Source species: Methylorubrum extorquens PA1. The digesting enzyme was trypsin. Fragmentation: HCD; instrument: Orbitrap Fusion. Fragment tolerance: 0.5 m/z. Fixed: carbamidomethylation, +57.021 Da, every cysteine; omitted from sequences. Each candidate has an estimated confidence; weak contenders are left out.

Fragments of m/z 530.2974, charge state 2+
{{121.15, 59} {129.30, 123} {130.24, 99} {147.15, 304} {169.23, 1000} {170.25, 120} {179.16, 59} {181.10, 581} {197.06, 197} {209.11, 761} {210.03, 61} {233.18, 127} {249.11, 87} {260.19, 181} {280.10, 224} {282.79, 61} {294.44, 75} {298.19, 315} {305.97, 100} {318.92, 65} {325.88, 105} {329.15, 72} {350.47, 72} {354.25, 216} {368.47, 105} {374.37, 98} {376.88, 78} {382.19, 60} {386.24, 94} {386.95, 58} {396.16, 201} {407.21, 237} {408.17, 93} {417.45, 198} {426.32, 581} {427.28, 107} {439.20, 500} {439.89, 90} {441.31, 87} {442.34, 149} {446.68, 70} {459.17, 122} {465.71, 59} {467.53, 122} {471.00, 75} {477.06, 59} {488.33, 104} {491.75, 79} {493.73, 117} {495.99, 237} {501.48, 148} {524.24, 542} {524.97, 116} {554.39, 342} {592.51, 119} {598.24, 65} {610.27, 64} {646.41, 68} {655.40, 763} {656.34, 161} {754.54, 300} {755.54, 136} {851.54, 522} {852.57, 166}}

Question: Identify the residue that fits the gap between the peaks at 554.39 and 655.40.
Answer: The spacing of 101.01 matches threonine (T), whose residue mass is 101.05.

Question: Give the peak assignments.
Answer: 147.15 y1 | 260.19 y2 | 407.21 y3 | 554.39 y4 | 655.40 y5 | 754.54 y6 | 851.54 y7 | 426.32 y7^2+ | 209.11 b2 | 488.33 b5-H2O | 181.10 a2 | 656.34 y5 isotope | 755.54 y6 isotope | 852.57 y7 isotope

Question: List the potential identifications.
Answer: [-17.0265]-QPPVTFFLK
Confidence: secure

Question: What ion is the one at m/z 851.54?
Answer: The ion y7 accounts for m/z 851.54: the last 7 residues (PVTFFLK), charge 1+.

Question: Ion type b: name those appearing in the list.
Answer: b2.

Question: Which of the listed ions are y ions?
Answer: y1, y2, y3, y4, y5, y6 and y7.

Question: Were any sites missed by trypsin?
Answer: No missed cleavages.